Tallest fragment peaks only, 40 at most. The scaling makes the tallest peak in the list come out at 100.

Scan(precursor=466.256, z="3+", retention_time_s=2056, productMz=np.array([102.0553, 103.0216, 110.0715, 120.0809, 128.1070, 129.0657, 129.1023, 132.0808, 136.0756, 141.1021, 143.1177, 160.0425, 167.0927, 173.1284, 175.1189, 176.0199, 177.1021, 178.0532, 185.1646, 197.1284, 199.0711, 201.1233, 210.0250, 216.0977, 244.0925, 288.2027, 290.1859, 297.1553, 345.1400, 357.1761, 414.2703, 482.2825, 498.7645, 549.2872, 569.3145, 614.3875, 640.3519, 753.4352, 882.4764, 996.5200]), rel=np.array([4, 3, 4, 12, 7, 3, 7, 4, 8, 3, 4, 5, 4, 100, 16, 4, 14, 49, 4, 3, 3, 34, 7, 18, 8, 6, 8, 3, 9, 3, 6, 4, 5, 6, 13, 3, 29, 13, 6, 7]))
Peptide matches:
1. SLVTNEIASH[Carbamidomethyl]LR, probability 90%
Molecular formula: C59H101N19O20 | Cleavages seen: 10 of 11 | Residues the ladder does not order: S1-L2
Matched peaks: Imm-E at 102.06, Imm-H at 110.07, a2 at 173.13, y1 at 175.12, b2 at 201.12, internal-TN at 216.10, internal-NE at 244.09, y2 at 288.20, internal-TNE at 345.14, internal-NEI at 357.18, y3 at 482.28, y8++ at 498.76, y9++ at 549.29, y4 at 569.31, y5 at 640.35, y6 at 753.44, y7 at 882.48, y8 at 996.52

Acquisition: Species sampled: Macrostomum lignano. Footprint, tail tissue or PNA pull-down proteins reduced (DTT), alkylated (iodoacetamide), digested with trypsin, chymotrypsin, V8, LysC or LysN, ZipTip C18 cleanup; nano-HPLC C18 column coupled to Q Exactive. Recorded for this sample: strain: DV1; material: adhesive footprints. Protease: trypsin. Acquisition: HCD on Q Exactive.